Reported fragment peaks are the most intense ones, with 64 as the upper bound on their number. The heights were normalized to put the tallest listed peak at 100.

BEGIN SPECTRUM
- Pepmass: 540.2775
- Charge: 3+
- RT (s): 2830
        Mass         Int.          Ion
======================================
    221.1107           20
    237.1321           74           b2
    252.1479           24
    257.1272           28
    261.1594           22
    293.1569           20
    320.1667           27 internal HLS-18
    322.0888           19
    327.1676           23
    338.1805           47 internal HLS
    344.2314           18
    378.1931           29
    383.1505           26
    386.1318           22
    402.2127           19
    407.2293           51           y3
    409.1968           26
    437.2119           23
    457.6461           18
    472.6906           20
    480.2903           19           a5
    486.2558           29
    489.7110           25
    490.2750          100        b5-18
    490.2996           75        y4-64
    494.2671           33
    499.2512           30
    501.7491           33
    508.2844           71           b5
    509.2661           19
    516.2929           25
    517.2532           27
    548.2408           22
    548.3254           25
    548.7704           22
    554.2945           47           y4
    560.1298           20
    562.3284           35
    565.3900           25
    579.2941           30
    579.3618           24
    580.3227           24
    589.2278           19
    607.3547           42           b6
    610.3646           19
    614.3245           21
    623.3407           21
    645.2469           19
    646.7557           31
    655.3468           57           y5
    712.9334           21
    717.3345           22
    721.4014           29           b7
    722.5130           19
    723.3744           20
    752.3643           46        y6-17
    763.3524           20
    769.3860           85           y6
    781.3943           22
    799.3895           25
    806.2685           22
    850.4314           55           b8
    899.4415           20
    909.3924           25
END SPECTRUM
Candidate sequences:
* VHLSAVNENTFLM(+15.99)K (very high)
Intensity explained: 42%; Protein: Vitellogenin domain-containing protein (LOC109050330, A0A8C1Z631); Neutral mass: 1617.811 Da; Residues whose order the peaks leave open: V1-H2, L3-A5, L12-K14

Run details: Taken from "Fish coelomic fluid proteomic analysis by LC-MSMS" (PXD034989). Digestion enzyme: trypsin. Instrument: timsTOF Pro.